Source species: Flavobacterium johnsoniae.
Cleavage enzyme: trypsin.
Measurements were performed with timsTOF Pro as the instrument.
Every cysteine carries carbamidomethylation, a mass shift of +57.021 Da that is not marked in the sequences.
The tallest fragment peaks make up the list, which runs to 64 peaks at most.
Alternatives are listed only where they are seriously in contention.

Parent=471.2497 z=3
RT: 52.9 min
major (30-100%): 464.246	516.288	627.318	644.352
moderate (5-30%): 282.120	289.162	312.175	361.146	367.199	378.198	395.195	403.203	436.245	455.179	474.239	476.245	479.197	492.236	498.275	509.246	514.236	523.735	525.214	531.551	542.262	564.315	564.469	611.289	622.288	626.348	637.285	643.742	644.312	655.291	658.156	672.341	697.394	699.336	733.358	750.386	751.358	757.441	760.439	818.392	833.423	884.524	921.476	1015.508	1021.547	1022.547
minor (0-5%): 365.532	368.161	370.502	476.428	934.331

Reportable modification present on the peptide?
No, none.

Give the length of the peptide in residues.
11 residues long.

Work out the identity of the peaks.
{"y5-NH3": 627.318, "y5": 644.352, "y4": 516.288, "b4": 492.236, "y6": 757.441, "y2": 289.162, "b6-NH3": 751.358, "y3": 403.203, "b6-H2O": 750.386, "y8": 1021.547, "b5-H2O": 637.285, "b4-H2O": 474.239, "y4-H2O": 498.275}

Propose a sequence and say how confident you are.
#1 IYNTYLQLNNR	99%

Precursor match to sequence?
The calculated m/z is 471.2491, so the error is +1.2 ppm.

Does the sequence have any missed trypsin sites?
Missed sites: 0.

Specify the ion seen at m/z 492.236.
m/z 492.236 is b4: the first 4 residues (IYNT), charge 1+.